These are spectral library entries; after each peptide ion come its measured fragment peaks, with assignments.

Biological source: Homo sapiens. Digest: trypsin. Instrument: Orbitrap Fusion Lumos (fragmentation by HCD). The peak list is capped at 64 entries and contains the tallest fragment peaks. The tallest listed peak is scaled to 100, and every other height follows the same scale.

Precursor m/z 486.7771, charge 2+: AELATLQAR
101.07	11	Q immonium
102.06	13	E immonium
113.07	14	?
115.09	9	?
116.07	25	?
129.10	20	?
136.08	14	?
141.10	7	?
143.08	17	?
143.12	10	?
147.11	23	?
154.10	7	?
155.08	15	?
157.13	11	?
161.09	21	?
169.10	8	?
173.09	52	a2
175.12	33	y1
178.29	12	?
182.09	8	?
186.09	7	?
187.14	20	?
189.09	16	?
197.13	11	?
199.18	32	?
201.09	58	b2
201.12	10	?
215.14	10	?
226.15	19	?
227.18	8	?
243.13	9	?
244.09	19	?
244.17	100	?
246.16	11	y2
314.17	14	b3
315.13	32	?
345.22	8	?
357.18	7	?
357.25	12	?
374.22	11	y3
416.21	8	?
417.25	11	?
428.22	15	?
449.21	8	?
474.27	11	?
478.24	10	?
513.22	21	?
557.33	8	?
588.35	63	y5
602.33	35	?
618.33	12	?
626.31	7	?
652.81	8	?
659.38	57	y6
661.31	11	?
671.37	26	?
681.30	15	?
682.32	9	?
689.37	12	?
727.37	9	?
745.37	16	?
772.47	56	y7
774.40	16	?
784.45	21	?
Confidence: 0.99

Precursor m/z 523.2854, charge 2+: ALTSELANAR
102.06	3	E immonium
129.07	3	?
129.10	7	?
136.08	6	?
143.08	4	?
147.11	4	?
157.13	94	a2
158.09	3	y1-NH3
161.09	10	int TS-CO
171.08	11	int TS-H2O
175.12	14	y1
184.07	3	?
185.13	48	b2
189.09	10	int TS
197.13	5	int LT-H2O
212.07	4	?
214.16	5	?
215.14	6	int LT
217.08	5	int SE
221.10	3	?
229.09	16	?
229.13	3	y2-NH3
241.15	3	?
246.16	5	y2
246.18	3	?
250.12	3	?
268.17	6	b3-H2O
278.11	3	?
286.18	11	b3
300.12	10	int TSE-H2O
318.13	6	int TSE
330.17	3	int SEL
337.19	3	y6²⁺
342.18	3	?
343.17	6	y3-NH3
355.20	4	b4-H2O
360.20	13	y3
377.18	3	?
400.21	4	?
413.21	5	?
414.21	6	y4-NH3
422.22	3	y8-H2O²⁺
431.24	43	y4
471.74	4	?
478.76	5	y9-H2O²⁺
484.24	4	b5-H2O
539.28	3	?
544.32	64	y5
655.35	6	y6-H2O
673.36	47	y6
688.34	3	?
705.37	31	?
742.39	5	y7-H2O
743.38	3	?
760.40	73	y7
798.47	6	?
817.42	5	?
818.44	4	?
819.39	4	?
825.43	3	?
843.43	6	y8-H2O
844.42	4	y8-NH3
861.44	100	y8
871.43	12	?
Confidence: 0.99